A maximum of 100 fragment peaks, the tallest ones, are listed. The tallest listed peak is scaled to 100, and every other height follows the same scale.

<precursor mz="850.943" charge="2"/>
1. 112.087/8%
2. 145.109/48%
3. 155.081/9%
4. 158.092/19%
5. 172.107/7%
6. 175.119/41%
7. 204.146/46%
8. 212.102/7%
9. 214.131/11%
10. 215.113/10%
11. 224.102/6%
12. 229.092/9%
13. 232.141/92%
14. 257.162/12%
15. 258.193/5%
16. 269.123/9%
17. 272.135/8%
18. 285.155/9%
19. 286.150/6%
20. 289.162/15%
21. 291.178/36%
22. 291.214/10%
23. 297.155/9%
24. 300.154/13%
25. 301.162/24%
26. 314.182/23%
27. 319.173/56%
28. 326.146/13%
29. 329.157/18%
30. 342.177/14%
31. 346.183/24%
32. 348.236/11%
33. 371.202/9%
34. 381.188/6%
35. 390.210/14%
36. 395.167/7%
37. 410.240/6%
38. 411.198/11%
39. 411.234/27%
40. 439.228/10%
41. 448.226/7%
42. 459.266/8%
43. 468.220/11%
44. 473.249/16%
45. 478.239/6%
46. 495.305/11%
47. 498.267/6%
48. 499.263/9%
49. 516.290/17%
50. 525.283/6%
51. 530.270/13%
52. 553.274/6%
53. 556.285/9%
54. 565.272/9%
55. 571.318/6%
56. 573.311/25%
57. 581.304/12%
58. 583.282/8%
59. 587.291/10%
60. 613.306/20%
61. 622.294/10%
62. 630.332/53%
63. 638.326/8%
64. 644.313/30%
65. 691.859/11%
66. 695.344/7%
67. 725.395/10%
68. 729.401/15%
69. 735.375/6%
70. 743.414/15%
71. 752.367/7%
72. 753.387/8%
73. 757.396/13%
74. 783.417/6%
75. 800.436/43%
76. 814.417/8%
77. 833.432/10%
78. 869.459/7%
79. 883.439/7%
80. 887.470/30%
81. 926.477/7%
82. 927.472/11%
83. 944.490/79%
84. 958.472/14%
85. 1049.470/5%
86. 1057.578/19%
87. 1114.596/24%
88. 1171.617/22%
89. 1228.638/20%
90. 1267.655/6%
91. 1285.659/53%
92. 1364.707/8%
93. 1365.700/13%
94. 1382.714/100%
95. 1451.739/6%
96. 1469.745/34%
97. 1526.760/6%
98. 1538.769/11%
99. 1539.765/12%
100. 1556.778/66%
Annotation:
175.119: y(1)
289.162: y(3)
346.183: y(4)
459.266: y(5)
516.290: y(6)
573.311: y(7)
630.332: y(8)
743.414: y(9)
800.436: y(10)
887.470: y(11)
944.490: y(12)
1057.578: y(13)
1114.596: y(14)
1171.617: y(15)
1228.638: y(16)
1285.659: y(17)
1382.714: y(18)
691.859: y(18)^2
735.375: y(19)^2
232.141: b(1)
319.173: b(2)
473.249: b(4)
530.270: b(5)
587.291: b(6)
644.313: b(7)
757.396: b(8)
814.417: b(9)
958.472: b(11)
1469.745: b(18)
1526.760: b(19)
158.092: y(1)-NH3
214.131: y(2)-H2O
215.113: y(2)-NH3
272.135: y(3)-NH3
329.157: y(4)-NH3
499.263: y(6)-NH3
556.285: y(7)-NH3
613.306: y(8)-NH3
783.417: y(10)-NH3
869.459: y(11)-H2O
926.477: y(12)-H2O
927.472: y(12)-NH3
1267.655: y(17)-H2O
1364.707: y(18)-H2O
301.162: b(2)-H2O
883.439: b(10)-H2O
1451.739: b(18)-H2O
204.146: a(1)
291.178: a(2)
729.401: a(8)
155.081: internal PG
212.102: internal PGG
229.092: internal GGGG
269.123: internal PGGG
285.155: internal GGGL
326.146: internal PGGGG
439.228: internal PGGGGL
112.087: imm. R-NH3
145.109: whole tag
1365.700: y(18)-H2O+i
Proposed peptide: [+144.1021]-SSPGGGGLGSGLGGGLGGGR (secure)
Modifications: an iTRAQ 4-plex tag on the N-terminus
Formula: C66[13C]3H117N24[15N]O25
Share of listed intensity explained: 75%
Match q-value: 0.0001
Measured neutral mass: 1699.871 Da

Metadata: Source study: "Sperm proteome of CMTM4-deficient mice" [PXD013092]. Sample organism: Mus musculus. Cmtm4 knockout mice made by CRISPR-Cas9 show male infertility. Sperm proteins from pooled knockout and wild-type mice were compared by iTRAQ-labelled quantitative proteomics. Sample details: material: sperm; itraq mix: Cmtm4 knockout and wild type. Proteins were subjected to digestion with trypsin. MS/MS acquired on Q Exactive.